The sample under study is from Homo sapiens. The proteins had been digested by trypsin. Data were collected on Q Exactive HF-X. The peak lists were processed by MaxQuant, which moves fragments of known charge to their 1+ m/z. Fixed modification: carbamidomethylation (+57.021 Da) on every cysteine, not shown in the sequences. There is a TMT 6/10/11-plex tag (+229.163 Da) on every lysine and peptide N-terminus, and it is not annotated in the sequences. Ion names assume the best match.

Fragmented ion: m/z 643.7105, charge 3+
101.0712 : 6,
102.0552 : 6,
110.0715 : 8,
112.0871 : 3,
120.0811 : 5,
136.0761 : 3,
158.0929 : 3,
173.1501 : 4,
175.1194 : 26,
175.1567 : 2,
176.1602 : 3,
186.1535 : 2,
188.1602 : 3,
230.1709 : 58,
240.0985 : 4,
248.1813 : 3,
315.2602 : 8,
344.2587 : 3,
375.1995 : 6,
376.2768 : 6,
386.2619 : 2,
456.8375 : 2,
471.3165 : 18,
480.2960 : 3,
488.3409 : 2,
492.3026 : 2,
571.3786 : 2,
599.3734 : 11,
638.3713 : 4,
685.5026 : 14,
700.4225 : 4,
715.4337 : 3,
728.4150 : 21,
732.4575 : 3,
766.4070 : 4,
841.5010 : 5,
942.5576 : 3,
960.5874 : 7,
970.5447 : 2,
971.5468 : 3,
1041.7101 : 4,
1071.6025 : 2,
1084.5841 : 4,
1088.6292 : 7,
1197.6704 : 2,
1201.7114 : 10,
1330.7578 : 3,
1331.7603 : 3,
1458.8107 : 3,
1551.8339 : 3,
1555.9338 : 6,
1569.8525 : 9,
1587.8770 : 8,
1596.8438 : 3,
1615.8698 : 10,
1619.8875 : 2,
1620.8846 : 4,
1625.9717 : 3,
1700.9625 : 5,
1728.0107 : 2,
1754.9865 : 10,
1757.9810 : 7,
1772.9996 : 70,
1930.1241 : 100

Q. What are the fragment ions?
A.
| m/z | ion |
|---|---|
| 101.0712 | imm. Q |
| 102.0552 | imm. E |
| 112.0871 | imm. R-NH3 |
| 158.0929 | y(1)-NH3 |
| 175.1194 | y(1) |
| 230.1709 | intact tag |
| 315.2602 | a(1) |
| 375.1995 | y(3) |
| 471.3165 | b(2) |
| 480.2960 | y(6)²⁺ |
| 571.3786 | a(3) |
| 599.3734 | b(3) |
| 700.4225 | a(4) |
| 715.4337 | y(4)-NH3 |
| 728.4150 | b(4) |
| 732.4575 | y(4) |
| 841.5010 | b(5) |
| 942.5576 | y(6)-NH3 |
| 970.5447 | b(6) |
| 1071.6025 | y(7)-NH3 |
| 1084.5841 | b(7) |
| 1088.6292 | y(7) |
| 1197.6704 | b(8) |
| 1201.7114 | y(8) |
| 1330.7578 | y(9) |
| 1331.7603 | y(9) iso1 |
| 1458.8107 | y(10) |
| 1569.8525 | y(11)-NH3 |
| 1625.9717 | b(10) |

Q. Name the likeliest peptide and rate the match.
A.
- LQQEIENLKAER, confident, 99%

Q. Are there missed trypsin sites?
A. The sequence shows 1: after K9.